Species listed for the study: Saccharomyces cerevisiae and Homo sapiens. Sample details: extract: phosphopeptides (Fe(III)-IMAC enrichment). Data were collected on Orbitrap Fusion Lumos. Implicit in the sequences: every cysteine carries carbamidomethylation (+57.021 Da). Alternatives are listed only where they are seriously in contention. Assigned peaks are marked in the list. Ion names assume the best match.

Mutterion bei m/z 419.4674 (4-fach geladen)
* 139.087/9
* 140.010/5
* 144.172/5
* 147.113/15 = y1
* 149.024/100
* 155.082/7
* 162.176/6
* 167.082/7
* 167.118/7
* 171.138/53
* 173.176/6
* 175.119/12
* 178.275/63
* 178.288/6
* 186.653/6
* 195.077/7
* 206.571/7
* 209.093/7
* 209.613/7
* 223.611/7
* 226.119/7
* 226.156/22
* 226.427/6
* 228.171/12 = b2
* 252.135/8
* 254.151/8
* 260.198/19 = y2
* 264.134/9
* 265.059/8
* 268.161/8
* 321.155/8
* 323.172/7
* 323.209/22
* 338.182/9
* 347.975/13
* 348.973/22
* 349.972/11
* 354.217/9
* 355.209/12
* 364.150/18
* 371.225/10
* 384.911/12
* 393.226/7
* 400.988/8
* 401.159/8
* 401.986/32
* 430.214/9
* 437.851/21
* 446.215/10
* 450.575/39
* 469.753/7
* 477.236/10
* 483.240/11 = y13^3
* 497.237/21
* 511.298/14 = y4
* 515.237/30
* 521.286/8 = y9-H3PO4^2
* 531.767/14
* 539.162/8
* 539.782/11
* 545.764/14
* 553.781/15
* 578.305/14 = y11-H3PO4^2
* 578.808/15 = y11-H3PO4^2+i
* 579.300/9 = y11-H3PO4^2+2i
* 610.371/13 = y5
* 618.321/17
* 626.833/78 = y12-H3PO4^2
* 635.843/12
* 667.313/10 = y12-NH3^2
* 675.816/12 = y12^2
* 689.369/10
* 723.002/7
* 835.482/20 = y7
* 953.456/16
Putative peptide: VKPPGGHS[Phospho]PQVNHLK [0.99]
Calculated monoisotopic mass: 1673.8403 Da
Matched intensity: 22%
Bond coverage: 7 of 14
Precursor neutral mass: 1673.840 Da
Order not shown by the fragments: V1-K2, P4-S8, P9-Q10, N12-H13